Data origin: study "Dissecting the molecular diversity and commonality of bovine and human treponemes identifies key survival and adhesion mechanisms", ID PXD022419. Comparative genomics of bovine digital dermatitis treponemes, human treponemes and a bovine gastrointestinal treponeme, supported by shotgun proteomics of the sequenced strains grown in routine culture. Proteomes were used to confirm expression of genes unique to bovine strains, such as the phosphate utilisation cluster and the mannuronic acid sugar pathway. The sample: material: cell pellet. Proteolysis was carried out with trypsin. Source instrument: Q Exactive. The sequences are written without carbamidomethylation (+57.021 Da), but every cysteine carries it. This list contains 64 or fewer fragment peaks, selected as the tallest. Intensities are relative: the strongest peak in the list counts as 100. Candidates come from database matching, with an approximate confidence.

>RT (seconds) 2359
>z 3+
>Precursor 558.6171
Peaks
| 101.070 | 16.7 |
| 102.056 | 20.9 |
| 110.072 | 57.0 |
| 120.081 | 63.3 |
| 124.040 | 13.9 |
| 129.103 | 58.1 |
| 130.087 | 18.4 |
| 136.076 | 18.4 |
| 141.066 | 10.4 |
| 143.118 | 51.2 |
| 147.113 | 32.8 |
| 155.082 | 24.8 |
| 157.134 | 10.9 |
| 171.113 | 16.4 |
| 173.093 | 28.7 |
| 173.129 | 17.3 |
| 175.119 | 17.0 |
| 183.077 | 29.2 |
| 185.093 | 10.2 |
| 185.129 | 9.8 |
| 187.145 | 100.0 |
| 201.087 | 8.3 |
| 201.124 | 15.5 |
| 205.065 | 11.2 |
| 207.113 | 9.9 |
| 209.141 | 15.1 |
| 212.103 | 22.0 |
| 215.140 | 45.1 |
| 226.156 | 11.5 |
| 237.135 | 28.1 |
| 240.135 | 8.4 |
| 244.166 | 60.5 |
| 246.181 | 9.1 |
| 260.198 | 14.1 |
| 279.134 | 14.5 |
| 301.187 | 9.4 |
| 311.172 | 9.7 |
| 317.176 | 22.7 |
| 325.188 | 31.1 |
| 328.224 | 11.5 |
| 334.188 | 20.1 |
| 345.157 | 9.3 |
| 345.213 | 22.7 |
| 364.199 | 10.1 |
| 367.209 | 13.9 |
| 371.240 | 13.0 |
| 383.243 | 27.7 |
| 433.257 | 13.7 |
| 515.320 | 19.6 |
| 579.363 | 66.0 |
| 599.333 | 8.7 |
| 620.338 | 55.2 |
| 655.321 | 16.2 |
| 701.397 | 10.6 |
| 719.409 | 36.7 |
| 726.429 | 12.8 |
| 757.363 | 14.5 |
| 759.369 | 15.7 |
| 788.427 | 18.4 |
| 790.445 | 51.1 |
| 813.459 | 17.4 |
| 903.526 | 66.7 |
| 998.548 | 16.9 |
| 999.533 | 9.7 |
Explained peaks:
y1	147.113
y2	246.181
y3	383.243
y5	579.363
y6	726.429
y7	813.459
y10	998.548
b2	201.087
y1-H2O	129.103
y1-NH3	130.087
b2-H2O	183.077
a1	102.056
a2	173.093
PVH internal	334.188
PVHV internal	433.257
imm(H)	110.072
imm(F)	120.081
Ranking:
1) EAGITGM(ox)GGASFPVHVK (prob. 99%)
Chemical formula: C73H116N20O23S
Calculated monoisotopic mass: 1672.8243 Da
Bonds covered: 8 of 16
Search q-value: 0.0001
Protein: Ion-translocating oxidoreductase complex subunit C (rnfC, A0AA87NSQ2)
Neutral mass: 1672.829 Da
Apparently also in the isolation window: TILAVGTTSVR [z=2] - y1 175.119, b2 215.140, b3 328.224, y6 620.338, y7 719.409, y8 790.445, y9 903.526